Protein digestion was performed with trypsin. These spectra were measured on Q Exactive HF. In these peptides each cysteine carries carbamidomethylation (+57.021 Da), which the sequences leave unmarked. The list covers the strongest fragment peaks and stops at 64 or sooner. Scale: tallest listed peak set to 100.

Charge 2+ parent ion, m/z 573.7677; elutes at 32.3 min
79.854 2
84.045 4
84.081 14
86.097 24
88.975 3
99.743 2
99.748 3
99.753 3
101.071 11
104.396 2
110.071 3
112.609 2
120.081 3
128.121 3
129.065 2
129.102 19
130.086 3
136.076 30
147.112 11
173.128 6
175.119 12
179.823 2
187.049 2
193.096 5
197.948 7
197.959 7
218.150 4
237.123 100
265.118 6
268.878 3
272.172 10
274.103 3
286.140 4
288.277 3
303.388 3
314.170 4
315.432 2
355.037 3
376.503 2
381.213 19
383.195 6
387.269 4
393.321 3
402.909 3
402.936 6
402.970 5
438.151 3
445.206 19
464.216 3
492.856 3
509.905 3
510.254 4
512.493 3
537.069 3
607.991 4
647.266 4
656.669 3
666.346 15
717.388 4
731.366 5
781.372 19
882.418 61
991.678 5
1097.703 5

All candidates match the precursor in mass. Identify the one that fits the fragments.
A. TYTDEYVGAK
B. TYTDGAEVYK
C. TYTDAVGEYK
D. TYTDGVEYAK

Candidate D. For the b and y ions, the match counts are 6 for A, 5 for B, 5 for C and 8 for D.

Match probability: 99%
Peaks accounted for: 84.045 imm E-H2O, 84.081 imm K-NH3, 129.102 y1-H2O, 130.086 y1-NH3, 136.076 imm Y, 147.112 y1, 218.150 y2, 237.123 a2, 265.118 b2, 274.103 internal-TDG, 286.140 internal-GVE, 381.213 y3, 510.254 y4, 666.346 y6, 781.372 y7, 882.418 y8